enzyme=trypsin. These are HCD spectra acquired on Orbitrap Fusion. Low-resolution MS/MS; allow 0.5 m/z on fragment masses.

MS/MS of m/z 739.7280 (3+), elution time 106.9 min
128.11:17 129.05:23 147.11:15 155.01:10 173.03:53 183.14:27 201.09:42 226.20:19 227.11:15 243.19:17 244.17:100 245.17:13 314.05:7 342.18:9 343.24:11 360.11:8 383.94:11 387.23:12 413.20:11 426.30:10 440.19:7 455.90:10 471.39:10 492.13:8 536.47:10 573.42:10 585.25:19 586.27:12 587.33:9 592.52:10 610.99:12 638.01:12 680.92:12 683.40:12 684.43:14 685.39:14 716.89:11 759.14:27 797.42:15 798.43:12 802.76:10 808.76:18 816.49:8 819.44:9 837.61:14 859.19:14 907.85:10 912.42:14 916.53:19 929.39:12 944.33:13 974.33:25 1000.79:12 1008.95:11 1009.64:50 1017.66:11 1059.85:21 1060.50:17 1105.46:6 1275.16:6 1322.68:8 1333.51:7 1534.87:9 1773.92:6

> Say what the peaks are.
147.11 = y1+, 244.17 = y2+, 343.24 = y3+, 471.39 = y4+, 684.43 = y6+, 797.42 = y7+, 912.42 = y8+, 759.14 = y13++, 808.76 = y14++, 859.19 = y15++, 610.99 = y16+++, 1008.95 = y18++, 1059.85 = y19++, 201.09 = b2+, 387.23 = b4+, 129.05 = y1-H2O+, 226.20 = y2-H2O+, 183.14 = b2-H2O+, 683.40 = b7-H2O+, 173.03 = a2+, 585.25 = y5+ or b6-NH3+, 929.39 = b17-NH3++ or b17-H2O++

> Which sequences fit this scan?
VTADNTVGRFLMDLVNQVPK
Match probability: 99%

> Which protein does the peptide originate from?
Eukaryotic translation initiation factor 3 subunit F (EIF3F, A0A248RGK4), residues 226 to 245; the same sequence is also encoded elsewhere (other genes: 3).

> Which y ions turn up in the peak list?
y1, y2, y3, y4, y6, y7, y8, y13, y14, y15, y16, y18 and y19.

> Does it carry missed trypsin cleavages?
Yes, 1; the enzyme did not cut after R9.

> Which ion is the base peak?
The peak at m/z 244.17 is y2+: the last 2 residues (PK), charge 1+.